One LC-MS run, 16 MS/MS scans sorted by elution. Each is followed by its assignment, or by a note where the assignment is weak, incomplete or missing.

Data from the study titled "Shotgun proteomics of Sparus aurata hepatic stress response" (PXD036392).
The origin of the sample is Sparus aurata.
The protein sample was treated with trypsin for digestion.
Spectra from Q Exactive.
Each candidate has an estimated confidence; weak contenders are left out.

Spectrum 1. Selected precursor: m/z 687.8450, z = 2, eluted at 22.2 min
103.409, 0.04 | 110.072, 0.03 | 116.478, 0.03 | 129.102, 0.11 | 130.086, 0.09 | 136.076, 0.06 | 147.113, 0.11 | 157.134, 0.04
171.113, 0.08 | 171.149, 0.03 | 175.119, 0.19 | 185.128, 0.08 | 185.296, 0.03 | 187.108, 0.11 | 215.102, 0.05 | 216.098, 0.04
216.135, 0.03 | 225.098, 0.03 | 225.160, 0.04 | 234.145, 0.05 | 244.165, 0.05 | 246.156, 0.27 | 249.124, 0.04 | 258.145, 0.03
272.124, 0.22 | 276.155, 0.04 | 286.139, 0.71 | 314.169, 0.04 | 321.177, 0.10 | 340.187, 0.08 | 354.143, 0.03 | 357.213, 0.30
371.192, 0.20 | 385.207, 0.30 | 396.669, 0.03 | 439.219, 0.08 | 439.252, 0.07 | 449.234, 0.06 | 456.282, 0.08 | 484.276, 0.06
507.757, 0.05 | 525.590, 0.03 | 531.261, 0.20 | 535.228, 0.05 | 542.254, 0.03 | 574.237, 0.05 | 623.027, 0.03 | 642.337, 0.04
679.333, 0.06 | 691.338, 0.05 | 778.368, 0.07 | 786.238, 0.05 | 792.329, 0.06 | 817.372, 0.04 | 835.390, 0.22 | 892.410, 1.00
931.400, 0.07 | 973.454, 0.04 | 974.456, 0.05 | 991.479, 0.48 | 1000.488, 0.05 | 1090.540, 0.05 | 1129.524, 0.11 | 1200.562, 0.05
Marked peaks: 175.12: y1 +R, 246.16: y2 +A, 535.23: y4 +C[Carbamidomethyl]E, 792.33: y6 +QE, 396.67: y6 2+, 531.26: y8 2+ +LR, 185.13: b2 +LA, 314.17: b3 +E, 1000.49: b8, 1129.52: b9 +E, 1200.56: b10 +A, 931.40: y7-NH3, 157.13: a2, 679.33: prec-NH3 2+
Sequence: LAELRQEC[Carbamidomethyl]EAR (secure, 99%)
Mods: carbamidomethylation on C8

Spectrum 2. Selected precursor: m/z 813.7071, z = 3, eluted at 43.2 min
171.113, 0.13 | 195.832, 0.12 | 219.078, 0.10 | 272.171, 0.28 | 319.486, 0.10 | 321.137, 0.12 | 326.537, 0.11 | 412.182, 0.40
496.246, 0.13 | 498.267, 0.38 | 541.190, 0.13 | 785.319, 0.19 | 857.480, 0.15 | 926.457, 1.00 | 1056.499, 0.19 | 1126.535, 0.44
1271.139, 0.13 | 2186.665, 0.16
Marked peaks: 272.17: y2 +PR, 498.27: y4 +PE, 926.46: y8, 1126.54: y10 +AE, 412.18: b4-NH3, 785.32: b7-H2O, 171.11: internal VA
Sequence: QDKGDC[Carbamidomethyl]VPGEQVAEPTTEPEPR (uncertain, 60%)

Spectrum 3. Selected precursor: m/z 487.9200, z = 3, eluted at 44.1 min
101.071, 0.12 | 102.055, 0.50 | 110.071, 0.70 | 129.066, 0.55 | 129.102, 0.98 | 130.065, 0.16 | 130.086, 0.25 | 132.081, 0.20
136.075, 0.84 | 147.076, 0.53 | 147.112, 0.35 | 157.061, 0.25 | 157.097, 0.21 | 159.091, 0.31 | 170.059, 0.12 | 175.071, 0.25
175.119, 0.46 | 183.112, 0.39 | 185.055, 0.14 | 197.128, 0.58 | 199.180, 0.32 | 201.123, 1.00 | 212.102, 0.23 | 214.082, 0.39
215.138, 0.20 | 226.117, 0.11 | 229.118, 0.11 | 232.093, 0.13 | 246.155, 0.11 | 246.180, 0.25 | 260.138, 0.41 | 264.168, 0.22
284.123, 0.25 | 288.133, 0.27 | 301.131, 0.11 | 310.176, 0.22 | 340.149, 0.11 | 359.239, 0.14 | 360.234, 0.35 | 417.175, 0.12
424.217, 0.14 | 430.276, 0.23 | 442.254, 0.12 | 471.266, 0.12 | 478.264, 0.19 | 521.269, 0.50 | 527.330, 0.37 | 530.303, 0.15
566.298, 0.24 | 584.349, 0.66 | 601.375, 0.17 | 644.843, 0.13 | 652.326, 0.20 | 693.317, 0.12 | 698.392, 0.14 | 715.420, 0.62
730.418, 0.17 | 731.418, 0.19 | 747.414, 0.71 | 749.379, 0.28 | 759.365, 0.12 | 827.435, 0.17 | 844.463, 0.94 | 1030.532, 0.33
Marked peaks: 175.12: y1 +R, 360.23: y3 +GK, 601.38: y5 +LQ, 715.42: y6 +N, 844.46: y7 +E, 1030.53: y8 +W, 566.30: y9 2+ +T, 175.07: b2 +SS, 232.09: b3 +G, 471.27: y4-NH3, 584.35: y5-NH3, 698.39: y6-NH3, 827.44: y7-NH3, 157.06: b2-H2O, 214.08: b3-H2O, 147.08: a2, 417.18: internal TWE, 101.07: imm(Q), 102.06: imm(E), 159.09: imm(W)
Sequence: SSGVTWENLQGKR (secure, 99%)
Mods: none
Likely interfering peptide: EVYGPALAR, charge 2, m/z 488.27; its peaks: 229.12: b2, 246.16: y2, 359.24: y3, 430.28: y4, 527.33: y5, 747.41: y7

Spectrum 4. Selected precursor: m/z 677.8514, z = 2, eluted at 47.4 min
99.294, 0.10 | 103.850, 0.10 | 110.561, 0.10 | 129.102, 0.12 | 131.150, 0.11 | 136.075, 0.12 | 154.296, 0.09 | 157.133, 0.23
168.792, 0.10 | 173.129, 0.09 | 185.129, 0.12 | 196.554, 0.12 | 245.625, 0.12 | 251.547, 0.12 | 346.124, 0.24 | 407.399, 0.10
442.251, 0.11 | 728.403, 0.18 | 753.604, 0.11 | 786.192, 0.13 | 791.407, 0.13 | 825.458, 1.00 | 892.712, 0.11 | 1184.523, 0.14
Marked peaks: 728.40: y7, 825.46: y8 +P, 185.13: b2 +AL, 157.13: a2, 346.12: internal TED
Sequence: ALTEDPPASLNAR (probable, 90%)
Mods: none

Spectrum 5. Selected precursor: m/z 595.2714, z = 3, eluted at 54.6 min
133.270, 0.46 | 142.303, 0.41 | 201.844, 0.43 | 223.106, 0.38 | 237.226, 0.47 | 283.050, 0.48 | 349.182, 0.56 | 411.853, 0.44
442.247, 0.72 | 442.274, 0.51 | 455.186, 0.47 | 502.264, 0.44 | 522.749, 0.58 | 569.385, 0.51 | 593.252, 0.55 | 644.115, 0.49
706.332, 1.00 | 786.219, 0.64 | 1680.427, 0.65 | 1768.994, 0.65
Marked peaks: 349.18: y3 +SSR, 593.25: y5 +ED, 706.33: y6 +L
Sequence: DSSMSKDDLVLEDSSR (uncertain, 60%)

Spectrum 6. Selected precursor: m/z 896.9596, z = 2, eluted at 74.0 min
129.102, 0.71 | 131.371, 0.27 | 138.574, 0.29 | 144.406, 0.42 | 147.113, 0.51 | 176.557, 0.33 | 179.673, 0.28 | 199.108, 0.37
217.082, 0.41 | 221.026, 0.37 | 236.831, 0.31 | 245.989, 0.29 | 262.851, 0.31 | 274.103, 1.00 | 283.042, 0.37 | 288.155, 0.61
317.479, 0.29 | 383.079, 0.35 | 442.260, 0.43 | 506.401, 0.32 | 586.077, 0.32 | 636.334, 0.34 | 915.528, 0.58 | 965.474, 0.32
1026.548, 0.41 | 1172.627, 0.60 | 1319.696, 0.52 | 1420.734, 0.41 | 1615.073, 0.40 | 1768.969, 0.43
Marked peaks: 147.11: y1 +K, 915.53: y9, 1172.63: y11 +EQ, 1319.70: y12 +F, 1420.73: y13 +T, 217.08: b2 +TD, 274.10: b3 +G, 129.10: y1-H2O, 1026.55: y10-NH3
Sequence: TDGVTFEQANGTQIIAK (probable, 90%)
Mods: none

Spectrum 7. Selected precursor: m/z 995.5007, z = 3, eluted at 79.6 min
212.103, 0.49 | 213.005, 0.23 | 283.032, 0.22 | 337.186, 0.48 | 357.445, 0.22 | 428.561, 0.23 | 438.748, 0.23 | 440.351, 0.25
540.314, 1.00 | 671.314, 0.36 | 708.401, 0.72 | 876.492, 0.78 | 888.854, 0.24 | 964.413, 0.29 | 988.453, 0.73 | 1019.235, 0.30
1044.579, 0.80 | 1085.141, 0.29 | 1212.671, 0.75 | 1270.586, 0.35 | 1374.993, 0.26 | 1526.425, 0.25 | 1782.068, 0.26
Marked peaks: 540.31: y5, 708.40: y7 +PA, 876.49: y9 +PA, 438.75: y9 2+, 1044.58: y11 +PA, 1212.67: y13 +PA, 671.31: b7, 988.45: b10 +GPY, 1270.59: b13 +PGQ, 212.10: internal PN, 337.19: internal APAP
Sequence: GPQPGYAGPYPGQPNYGAPAPAPAPAPPAQK (probable, 90%)
Mods: none

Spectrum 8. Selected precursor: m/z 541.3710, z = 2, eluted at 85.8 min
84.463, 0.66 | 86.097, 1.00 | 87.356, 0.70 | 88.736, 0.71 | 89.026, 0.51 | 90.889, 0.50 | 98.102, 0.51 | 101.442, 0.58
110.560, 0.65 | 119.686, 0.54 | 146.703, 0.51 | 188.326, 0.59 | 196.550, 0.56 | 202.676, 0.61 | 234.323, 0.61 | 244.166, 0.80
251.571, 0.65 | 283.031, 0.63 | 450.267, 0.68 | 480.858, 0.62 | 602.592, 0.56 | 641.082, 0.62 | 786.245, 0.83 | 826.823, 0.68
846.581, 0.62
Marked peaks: 244.17: y2 +PK, 86.10: imm(L/I)
Sequence: IELKKLLPK (uncertain, 60%)

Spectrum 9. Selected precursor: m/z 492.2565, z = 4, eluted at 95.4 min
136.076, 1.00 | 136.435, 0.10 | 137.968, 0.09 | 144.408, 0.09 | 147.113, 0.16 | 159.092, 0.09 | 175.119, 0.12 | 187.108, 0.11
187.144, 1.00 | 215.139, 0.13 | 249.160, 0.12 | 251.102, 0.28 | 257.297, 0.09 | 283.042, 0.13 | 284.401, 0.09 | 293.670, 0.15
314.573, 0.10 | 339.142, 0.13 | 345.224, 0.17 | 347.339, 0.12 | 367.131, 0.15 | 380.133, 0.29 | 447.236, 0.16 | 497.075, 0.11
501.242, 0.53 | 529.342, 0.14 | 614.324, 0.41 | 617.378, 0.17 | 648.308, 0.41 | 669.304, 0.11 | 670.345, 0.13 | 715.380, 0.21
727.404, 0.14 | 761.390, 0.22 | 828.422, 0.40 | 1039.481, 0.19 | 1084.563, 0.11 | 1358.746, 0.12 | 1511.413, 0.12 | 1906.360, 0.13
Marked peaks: 147.11: y1 +K, 447.24: y3 +HY, 648.31: y5 +NS, 761.39: y6 +I, 1039.48: y8 +DY, 215.14: b2 +TL, 715.38: b6, 187.14: a2, 339.14: internal NSH, 501.24: internal TRQD, 136.08: imm(Y)
Sequence: TLTRQDLVDYINSHYK (probable, 90%)
Mods: none

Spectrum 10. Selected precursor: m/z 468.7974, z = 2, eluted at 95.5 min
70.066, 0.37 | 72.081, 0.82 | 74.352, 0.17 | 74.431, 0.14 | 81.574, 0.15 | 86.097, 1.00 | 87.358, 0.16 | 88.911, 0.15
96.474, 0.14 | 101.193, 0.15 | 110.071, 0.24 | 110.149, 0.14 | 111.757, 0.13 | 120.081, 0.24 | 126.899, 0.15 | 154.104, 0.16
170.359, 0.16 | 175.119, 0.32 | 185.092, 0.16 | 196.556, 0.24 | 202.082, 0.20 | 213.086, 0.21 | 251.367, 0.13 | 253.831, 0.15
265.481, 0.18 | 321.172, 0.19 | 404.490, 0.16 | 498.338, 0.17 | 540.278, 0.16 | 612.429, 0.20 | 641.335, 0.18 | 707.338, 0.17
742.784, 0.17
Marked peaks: 175.12: y1 +R, 498.34: y4 +IPL, 213.09: b2 +DP, 185.09: a2, 70.07: imm(P), 86.10: imm(L/I)
Sequence: DPIIIPLR (probable, 90%)
Mods: none

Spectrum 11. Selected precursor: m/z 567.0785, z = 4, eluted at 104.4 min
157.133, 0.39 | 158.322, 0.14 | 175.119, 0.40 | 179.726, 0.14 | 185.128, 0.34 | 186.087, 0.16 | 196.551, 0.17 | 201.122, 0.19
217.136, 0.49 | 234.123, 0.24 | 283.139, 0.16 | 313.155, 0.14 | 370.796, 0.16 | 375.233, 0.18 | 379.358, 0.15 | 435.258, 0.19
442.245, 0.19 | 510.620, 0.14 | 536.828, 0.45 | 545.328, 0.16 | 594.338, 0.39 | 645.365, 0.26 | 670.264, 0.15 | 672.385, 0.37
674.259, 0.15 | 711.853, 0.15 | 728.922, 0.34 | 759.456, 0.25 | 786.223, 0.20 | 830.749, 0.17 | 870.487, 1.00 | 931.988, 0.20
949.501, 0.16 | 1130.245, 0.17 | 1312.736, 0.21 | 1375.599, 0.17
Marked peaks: 175.12: y1 +R, 536.83: y9 2+, 594.34: y10 2+ +D, 672.39: y12 2+ +GV, 728.92: y13 2+ +L, 870.49: y16 2+ +PAD, 185.13: b2 +IA, 645.37: b13-NH3 2+, 157.13: a2, 186.09: internal AN
Sequence: IANVKPADLGVDLTSRLEVVR (probable, 90%)
Mods: none

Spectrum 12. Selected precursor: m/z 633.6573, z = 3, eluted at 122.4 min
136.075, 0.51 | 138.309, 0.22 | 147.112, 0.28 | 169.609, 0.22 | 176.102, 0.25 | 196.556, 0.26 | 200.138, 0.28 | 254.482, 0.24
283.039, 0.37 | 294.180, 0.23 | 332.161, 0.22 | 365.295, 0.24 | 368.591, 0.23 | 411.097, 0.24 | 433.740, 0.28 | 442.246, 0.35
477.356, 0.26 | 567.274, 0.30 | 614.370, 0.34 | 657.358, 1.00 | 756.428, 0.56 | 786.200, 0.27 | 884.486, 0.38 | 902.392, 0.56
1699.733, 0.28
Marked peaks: 147.11: y1 +K, 294.18: y2 +F, 657.36: y5 +YSL, 756.43: y6 +V, 884.49: y7 +Q, 567.27: y14 3+, 200.14: b2 +AK, 902.39: b8, 433.74: y7-H2O 2+, 136.08: imm(Y)
Sequence: AKPTDEEMLQVYSLFK (probable, 90%)
Mods: none

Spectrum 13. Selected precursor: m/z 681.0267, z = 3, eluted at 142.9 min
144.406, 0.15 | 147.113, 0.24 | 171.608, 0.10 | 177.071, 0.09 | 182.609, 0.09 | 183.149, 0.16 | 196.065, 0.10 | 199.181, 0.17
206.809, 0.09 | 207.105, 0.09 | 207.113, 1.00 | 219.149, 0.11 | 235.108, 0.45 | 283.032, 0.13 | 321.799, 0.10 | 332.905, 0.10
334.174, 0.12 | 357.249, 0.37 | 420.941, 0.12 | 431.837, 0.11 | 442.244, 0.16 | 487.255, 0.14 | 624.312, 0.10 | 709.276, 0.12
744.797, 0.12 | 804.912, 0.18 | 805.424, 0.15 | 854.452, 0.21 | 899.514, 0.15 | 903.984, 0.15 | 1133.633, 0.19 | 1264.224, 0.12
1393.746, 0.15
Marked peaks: 147.11: y1 +K, 357.25: y3 +PL, 804.91: y13 2+, 854.45: y14 2+ +V, 903.98: y15 2+ +V, 235.11: b2 +SF, 334.17: b3 +V, 207.11: a2
Sequence: SFVVFEVLREDEFSPLK (probable, 90%)
Mods: none

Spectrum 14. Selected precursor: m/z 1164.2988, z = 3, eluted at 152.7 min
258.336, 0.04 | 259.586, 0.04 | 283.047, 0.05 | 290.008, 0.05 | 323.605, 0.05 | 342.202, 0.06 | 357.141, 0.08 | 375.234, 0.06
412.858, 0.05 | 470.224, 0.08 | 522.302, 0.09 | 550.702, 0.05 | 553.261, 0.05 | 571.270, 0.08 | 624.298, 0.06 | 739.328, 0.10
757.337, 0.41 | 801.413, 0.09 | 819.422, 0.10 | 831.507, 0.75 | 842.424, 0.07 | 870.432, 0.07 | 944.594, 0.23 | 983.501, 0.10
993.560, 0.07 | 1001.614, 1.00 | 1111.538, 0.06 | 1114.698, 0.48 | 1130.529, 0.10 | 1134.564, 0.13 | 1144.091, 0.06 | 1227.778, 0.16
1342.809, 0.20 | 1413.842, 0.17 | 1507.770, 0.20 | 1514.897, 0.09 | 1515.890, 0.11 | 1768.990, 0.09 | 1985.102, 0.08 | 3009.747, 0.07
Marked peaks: 375.23: y3 +SLR, 522.30: y4 +F, 831.51: y7 +PLV, 944.59: y8 +L, 1001.61: y9 +G, 1114.70: y10 +L, 1227.78: y11 +I, 1342.81: y12 +D, 1413.84: y13 +A, 1514.90: y14 +T, 819.42: b7, 1134.56: b10 +LSD, 1507.77: b13 +PIY, 801.41: b7-H2O, 342.20: internal DLL, 357.14: internal PGSD, 470.22: internal PGSDL, 571.27: internal PGSDLT, 1515.89: y14 iso1
Sequence: EGKYDLLLSDPIYPGSDLTADILGLPLVFSLR (probable, 90%)
Mods: none

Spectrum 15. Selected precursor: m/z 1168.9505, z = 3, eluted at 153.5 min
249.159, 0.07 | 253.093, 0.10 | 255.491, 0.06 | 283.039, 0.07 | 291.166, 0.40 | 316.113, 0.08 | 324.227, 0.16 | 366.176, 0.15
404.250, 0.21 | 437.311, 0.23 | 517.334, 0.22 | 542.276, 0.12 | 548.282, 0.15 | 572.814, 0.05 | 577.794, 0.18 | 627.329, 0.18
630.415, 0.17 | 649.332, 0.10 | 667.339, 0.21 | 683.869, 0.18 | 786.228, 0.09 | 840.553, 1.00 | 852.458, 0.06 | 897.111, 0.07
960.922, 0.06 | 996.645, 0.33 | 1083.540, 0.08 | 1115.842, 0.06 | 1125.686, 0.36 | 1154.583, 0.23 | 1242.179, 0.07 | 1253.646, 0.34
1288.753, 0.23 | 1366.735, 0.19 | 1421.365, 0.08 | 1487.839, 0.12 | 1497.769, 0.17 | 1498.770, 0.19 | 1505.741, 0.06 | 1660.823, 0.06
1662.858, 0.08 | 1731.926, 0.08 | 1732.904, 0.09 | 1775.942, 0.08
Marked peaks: 291.17: y3 +SGK, 404.25: y4 +I, 517.33: y5 +L, 630.42: y6 +L, 840.55: y8 +PI, 996.65: y10 +GV, 1125.69: y11 +E, 1288.75: y12 +Y, 1487.84: y14 +AQ, 1731.93: y16 +DE, 253.09: b2 +DH, 366.18: b3 +I, 667.34: b6 +SIT, 1083.54: b10, 542.28: b10 2+, 1154.58: b11 +A, 577.79: b11 2+, 1253.65: b12 +V, 627.33: b12 2+, 1366.74: b13 +L, 683.87: b13 2+, 1497.77: b14 +M, 1660.82: b15 +Y, 548.28: b5-H2O, 649.33: b6-H2O, 316.11: internal DEA, 324.23: internal PIL, 437.31: internal PILL, 1498.77: b14 iso1
Sequence: DHISITPTFAAVLMYIDEAQYEGVPILLISGK (secure, 99%)
Mods: none

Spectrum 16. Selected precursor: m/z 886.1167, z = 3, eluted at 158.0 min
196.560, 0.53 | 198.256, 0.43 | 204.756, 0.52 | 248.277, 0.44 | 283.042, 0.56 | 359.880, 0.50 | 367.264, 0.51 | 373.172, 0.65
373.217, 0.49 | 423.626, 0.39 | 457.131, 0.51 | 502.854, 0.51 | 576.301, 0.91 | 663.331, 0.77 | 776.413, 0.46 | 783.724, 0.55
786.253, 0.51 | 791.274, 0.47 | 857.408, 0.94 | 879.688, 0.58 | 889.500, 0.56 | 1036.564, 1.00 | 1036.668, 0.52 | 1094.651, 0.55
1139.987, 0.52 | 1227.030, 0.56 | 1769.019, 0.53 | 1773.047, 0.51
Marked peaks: 576.30: y5, 663.33: y6 +S, 776.41: y7 +L, 889.50: y8 +L, 1036.56: y9 +F, 857.41: b8, 373.17: y3-NH3
Sequence: GPIEEMSLPLYFGWFLLSSVQDK (probable, 90%)
Mods: none